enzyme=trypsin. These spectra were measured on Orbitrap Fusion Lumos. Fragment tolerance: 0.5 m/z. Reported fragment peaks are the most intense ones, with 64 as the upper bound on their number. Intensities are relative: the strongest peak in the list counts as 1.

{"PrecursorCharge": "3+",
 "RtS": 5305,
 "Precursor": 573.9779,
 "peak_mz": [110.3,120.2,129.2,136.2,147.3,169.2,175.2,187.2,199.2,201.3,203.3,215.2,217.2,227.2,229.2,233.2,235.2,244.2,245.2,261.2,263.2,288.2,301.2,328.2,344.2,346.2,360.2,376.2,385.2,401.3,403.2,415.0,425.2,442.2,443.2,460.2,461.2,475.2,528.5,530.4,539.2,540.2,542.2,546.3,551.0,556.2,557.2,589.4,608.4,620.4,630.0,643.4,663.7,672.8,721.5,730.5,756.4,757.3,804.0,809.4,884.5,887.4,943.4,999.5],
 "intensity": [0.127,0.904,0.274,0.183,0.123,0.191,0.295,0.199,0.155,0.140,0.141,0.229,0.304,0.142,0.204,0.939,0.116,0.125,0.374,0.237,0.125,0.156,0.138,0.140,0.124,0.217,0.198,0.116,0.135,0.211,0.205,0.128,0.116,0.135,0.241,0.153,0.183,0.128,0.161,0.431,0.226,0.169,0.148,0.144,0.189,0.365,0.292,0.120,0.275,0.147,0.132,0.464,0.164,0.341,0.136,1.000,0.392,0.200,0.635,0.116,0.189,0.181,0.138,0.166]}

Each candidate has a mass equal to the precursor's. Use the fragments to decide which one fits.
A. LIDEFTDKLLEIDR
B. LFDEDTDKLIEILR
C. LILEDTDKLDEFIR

B
Matched fragment ions of the b and y series: 4 for A, 20 for B and 6 for C.

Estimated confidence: near certain, 99%
Peak assignments: 120.2 (F immonium), 175.2 (y1), 201.3 (y3²⁺), 233.2 (a2), 261.2 (b2), 288.2 (y2), 376.2 (b3), 401.3 (y3), 443.2 (y7²⁺ or y11-H2O³⁺), 530.4 (y4), 539.2 (b9²⁺), 551.0 (y9²⁺), 608.4 (y10²⁺), 620.4 (b5), 643.4 (y5), 672.8 (y11²⁺), 721.5 (b6 or y12-H2O²⁺), 730.5 (y12²⁺), 756.4 (y6), 757.3 (y6 13C), 804.0 (y13²⁺), 884.5 (y7), 999.5 (y8)